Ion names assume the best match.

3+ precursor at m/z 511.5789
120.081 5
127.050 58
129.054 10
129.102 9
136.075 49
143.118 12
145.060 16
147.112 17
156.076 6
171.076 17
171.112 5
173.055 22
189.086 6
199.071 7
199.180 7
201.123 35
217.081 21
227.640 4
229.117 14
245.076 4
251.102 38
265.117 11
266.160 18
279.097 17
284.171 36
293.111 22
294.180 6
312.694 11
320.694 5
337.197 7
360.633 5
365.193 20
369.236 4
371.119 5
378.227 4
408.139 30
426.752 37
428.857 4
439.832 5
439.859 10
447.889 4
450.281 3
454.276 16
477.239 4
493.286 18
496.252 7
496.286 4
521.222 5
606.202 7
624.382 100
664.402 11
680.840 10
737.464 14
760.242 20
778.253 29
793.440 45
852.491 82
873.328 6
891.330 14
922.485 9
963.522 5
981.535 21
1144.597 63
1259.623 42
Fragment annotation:
129.102  y1-H2O
136.075  immonium Y
143.118  internal-LG-CO
145.060  a2
147.112  y1
171.112  internal-LG
173.055  b2
189.086  internal-DT-CO
199.071  internal-DT-H2O
201.123  internal-DL-CO
217.081  internal-DT
227.640  y4^2
229.117  internal-DL
245.076  internal-ED
251.102  internal-DY-CO
265.117  internal-YE-CO
266.160  y2-H2O
279.097  internal-DY
284.171  y2
293.111  internal-YE
312.694  y6^2
365.193  internal-GGLH
369.236  y7^2
371.119  b4-H2O
408.139  internal-DYE
426.752  y8^2
454.276  y4
521.222  internal-YEDL
624.382  y6
680.840  y12^2
737.464  y7
778.253  b7-H2O
852.491  y8
891.330  b8-H2O
963.522  y9-H2O
981.535  y9
1144.597  y10
1259.623  y11
Proposed peptide: GDTDYEDLLGGLHK (high)
Modifications: none | Molecular formula: C66H101N17O25 | Cleavages seen: 10 of 13

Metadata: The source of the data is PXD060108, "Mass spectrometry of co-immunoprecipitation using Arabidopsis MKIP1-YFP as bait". Sample organism: Arabidopsis thaliana. Experimental condition: strain: Col-0; extract: anti-YFP co-immunoprecipitate. The proteins had been digested by trypsin. The spectra were recorded on Q Exactive. Note that fragments of known charge are reported as if singly charged.